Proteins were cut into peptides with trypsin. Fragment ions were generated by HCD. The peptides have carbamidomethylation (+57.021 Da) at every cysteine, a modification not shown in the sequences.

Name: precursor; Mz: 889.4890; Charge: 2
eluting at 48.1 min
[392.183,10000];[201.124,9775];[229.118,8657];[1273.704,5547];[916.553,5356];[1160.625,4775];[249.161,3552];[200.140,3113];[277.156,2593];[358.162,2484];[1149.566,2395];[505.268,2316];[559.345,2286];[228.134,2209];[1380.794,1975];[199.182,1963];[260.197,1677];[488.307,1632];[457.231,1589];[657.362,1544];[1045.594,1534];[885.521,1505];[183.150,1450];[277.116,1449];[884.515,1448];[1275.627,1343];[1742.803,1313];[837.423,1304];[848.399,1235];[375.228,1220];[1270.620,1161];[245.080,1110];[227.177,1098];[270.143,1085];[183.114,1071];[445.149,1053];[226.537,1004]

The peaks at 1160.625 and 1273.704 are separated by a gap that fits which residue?
Gap: 113.079 | Match: leucine or isoleucine (L/I) | Residue mass: 113.084

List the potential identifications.
DIYILDEPFIALDIK (confidence 99%)

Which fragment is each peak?
| m/z | ion |
|---|---|
| 260.197 | y2 |
| 375.228 | y3 |
| 488.307 | y4 |
| 559.345 | y5 |
| 916.553 | y8 |
| 1045.594 | y9 |
| 1160.625 | y10 |
| 1273.704 | y11 |
| 229.118 | b2 |
| 392.183 | b3 |
| 505.268 | b4 |
| 201.124 | a2 |
| 199.182 | int. IL-CO |
| 227.177 | int. IL |
| 249.161 | int. IY-CO |
| 277.156 | int. IY |
| 358.162 | int. LDE |
| 657.362 | int. PFIALD |

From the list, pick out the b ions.
b2, b3 and b4.

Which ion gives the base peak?
The signal at m/z 392.183 is annotated b3: the first 3 residues (DIY), charge 1+.